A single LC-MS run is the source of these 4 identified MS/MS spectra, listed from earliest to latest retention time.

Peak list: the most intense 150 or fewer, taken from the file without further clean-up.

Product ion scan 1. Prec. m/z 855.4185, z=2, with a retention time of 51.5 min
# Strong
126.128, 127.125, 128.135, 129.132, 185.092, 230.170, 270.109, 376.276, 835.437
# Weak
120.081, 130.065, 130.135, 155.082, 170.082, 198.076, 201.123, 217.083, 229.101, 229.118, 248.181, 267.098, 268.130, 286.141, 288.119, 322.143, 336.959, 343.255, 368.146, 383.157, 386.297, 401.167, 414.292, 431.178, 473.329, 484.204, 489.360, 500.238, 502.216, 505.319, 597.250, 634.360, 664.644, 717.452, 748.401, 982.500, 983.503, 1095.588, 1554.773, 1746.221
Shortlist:
1. (ac)-AATDVDIFSNEEK(tmt)	confident
Calculated mass: 1708.8359 Da
Bonds covered: 11 of 12
From protein: Septin-8-A (sept8a, Q642H3)
Taxon: Danio rerio
Annotation: {"120.081": "F immonium", "126.128": "reporter ion", "127.125": "reporter ion", "128.135": "reporter ion", "129.132": "reporter ion", "130.135": "reporter ion", "185.092": "b(2)", "201.123": "int DI-CO", "217.083": "int TD", "229.118": "int DI", "230.170": "tag ion", "268.130": "b(3)-H2O", "270.109": "int ATD-H2O", "286.141": "b(3)", "288.119": "int ATD", "376.276": "y(1)", "383.157": "b(4)-H2O", "401.167": "b(4)", "431.178": "int TDVD", "500.238": "b(5)", "505.319": "y(2)", "597.250": "b(6)-H2O", "634.360": "y(3)", "748.401": "y(4)", "835.437": "y(5)", "982.500": "y(6)", "983.503": "y(6) isotope", "1095.588": "y(7)"}

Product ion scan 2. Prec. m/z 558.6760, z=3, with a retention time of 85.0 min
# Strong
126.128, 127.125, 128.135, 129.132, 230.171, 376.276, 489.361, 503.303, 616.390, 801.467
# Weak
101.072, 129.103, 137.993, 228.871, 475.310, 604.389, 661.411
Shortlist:
1. (tmt)-VSSIQGVLGDLK(tmt)	confident
Calculated mass: 1673.0129 Da
Bonds covered: 7 of 11
From protein: Prefoldin subunit 4 (pfdn4, F1R0Z8)
Taxon: Danio rerio
Annotation: {"101.072": "Q immonium", "126.128": "reporter ion", "127.125": "reporter ion", "128.135": "reporter ion", "129.132": "reporter ion", "230.171": "tag ion", "376.276": "y(1)", "475.310": "a(3)", "489.361": "y(2)", "503.303": "b(3)", "604.389": "y(3)", "616.390": "b(4)", "661.411": "y(4)", "801.467": "b(6)"}

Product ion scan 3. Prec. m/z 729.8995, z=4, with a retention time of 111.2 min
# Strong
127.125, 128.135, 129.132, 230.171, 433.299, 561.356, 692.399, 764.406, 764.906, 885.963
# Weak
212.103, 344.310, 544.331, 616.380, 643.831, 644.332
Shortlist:
1. (tmt)-QALESERNELQIELQTLMQGK(tmt)	fairly confident
Calculated mass: 2915.5792 Da
Bonds covered: 5 of 20
From protein: Myosin-9 isoform X1 (myh9b, A0AC58J082)
Taxon: Danio rerio
Annotation: {"127.125": "reporter ion", "128.135": "reporter ion", "129.132": "reporter ion", "230.171": "tag ion", "433.299": "y(2)", "544.331": "y(3)-NH3", "561.356": "y(3)", "643.831": "b(9)^2", "644.332": "b(9)^2 isotope", "692.399": "y(4)", "764.406": "b(11)^2", "764.906": "b(11)^2 isotope"}

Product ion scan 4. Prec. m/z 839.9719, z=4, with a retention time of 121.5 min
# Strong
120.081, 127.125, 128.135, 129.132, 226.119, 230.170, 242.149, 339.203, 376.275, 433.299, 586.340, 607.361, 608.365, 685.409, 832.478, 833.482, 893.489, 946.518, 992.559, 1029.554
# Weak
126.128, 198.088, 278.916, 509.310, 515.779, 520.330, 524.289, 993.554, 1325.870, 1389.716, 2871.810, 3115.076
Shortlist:
1. (tmt)-LQDVFNTVGADIIQLPQIAVVGTQSSGK(tmt)	fairly confident
Calculated mass: 3355.8757 Da
Bonds covered: 11 of 27
From protein: Dynamin-1-like protein (dnm1l, Q7SXN5)
Taxon: Danio rerio
Annotation: {"120.081": "F immonium", "126.128": "reporter ion", "127.125": "reporter ion", "128.135": "reporter ion", "129.132": "reporter ion", "226.119": "int PQ", "230.170": "tag ion", "242.149": "int IQ", "339.203": "int QLP", "376.275": "y(1)", "433.299": "y(2)", "509.310": "int PQIAV", "520.330": "y(3)", "586.340": "b(3)", "607.361": "y(4)", "608.365": "y(4) isotope", "685.409": "b(4)", "832.478": "b(5)", "833.482": "b(5) isotope", "893.489": "y(7)", "946.518": "b(6)", "992.559": "y(8)", "993.554": "y(8) isotope", "1029.554": "b(7)-H2O", "1389.716": "b(11)"}

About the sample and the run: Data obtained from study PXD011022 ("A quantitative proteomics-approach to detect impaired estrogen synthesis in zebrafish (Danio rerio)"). Origin (species): Danio rerio. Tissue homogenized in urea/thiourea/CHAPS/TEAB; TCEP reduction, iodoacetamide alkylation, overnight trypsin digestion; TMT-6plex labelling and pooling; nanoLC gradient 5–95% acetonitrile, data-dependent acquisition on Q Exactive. Sample conditions: material: testis; time: 21 days exposure. Proteolysis: trypsin. The spectra were recorded on Q Exactive.